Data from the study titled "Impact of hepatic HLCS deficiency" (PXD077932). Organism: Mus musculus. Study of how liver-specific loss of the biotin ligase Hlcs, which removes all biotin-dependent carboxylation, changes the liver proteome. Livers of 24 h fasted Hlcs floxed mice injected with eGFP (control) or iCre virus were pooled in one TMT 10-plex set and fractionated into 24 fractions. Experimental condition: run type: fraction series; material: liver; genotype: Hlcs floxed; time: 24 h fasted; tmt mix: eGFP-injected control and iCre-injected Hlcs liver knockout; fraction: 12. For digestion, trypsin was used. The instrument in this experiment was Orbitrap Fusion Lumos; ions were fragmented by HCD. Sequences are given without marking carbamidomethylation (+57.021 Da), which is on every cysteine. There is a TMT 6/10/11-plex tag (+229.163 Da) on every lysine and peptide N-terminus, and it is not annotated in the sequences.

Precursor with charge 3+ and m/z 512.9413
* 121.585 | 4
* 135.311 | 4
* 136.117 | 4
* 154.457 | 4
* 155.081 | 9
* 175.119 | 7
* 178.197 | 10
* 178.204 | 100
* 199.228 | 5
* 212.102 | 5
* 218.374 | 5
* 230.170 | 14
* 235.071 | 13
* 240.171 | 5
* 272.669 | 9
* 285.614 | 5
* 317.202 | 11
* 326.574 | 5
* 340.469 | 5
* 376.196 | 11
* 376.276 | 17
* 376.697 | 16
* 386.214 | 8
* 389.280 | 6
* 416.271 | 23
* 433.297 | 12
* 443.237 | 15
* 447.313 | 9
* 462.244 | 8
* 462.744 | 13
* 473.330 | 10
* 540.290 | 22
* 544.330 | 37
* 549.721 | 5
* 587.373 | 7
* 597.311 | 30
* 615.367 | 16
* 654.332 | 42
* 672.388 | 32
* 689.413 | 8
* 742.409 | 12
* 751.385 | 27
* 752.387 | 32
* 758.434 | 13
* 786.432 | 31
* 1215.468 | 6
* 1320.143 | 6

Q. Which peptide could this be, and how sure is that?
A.
1) SVQAGNPGGPGPGGR [99%]

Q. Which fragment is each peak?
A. 155.08: int. PG; 175.12: y1; 212.10: int. NP; 230.17: intact tag; 317.20: b1; 376.20: y9^2+; 386.21: y4; 416.27: b2; 443.24: y5; 540.29: y6; 544.33: b3; 587.37: a4; 597.31: y7; 615.37: b4; 654.33: y8; 672.39: b5; 751.39: y9; 758.43: a6; 786.43: b6

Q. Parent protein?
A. Far upstream element-binding protein 1 (Fubp1, Q91WJ8), residues 341 to 355.